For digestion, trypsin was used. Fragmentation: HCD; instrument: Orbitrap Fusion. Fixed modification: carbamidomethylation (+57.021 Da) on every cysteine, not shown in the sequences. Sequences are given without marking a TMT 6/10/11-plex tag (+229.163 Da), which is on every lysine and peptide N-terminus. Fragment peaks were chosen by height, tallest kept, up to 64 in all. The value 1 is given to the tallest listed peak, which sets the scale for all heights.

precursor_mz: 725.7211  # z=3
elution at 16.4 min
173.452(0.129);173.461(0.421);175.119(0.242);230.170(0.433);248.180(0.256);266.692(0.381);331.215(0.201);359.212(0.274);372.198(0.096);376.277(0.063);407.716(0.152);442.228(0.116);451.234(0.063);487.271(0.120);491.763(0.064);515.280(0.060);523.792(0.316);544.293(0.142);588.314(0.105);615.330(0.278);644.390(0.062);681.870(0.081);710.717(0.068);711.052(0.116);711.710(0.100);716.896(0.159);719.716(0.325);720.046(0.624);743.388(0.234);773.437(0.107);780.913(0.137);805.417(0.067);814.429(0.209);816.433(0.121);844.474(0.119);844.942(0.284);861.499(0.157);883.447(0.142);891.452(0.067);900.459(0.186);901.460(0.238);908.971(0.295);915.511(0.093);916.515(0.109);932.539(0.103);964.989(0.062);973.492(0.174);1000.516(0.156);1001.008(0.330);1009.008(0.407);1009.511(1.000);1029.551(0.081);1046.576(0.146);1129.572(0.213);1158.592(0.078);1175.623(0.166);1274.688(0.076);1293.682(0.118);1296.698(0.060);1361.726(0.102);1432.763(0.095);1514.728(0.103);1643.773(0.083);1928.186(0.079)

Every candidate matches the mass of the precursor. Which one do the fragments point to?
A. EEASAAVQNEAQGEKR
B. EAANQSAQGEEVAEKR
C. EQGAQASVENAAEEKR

C, peptide EQGAQASVENAAEEKR.

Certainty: 99%
Labelled peaks: 175.119 [y1], 266.692 [y2^2], 331.215 [y3^2], 861.499 [y5], 932.539 [y6], 1046.576 [y7], 523.792 [y7^2], 1175.623 [y8], 588.314 [y8^2], 1274.688 [y9], 1361.726 [y10], 1432.763 [y11], 780.913 [y12^2], 816.433 [y13^2], 844.942 [y14^2], 908.971 [y15^2], 359.212 [b1], 487.271 [b2], 544.293 [b3], 615.330 [b4], 743.388 [b5], 814.429 [b6], 901.460 [b7], 1000.516 [b8], 1129.572 [b9], 1514.728 [b13], 1643.773 [b14], 1001.008 [b15^2], 644.390 [y3-NH3], 773.437 [y4-NH3], 844.474 [y5-NH3], 915.511 [y6-NH3], 1029.551 [y7-NH3], 515.280 [y7-NH3^2], 1158.592 [y8-NH3], 900.459 [y15-NH3^2], 883.447 [b7-H2O], 719.716 [precursor-H2O^3], 720.046 [precursor-NH3^3], 230.170 [intact tag]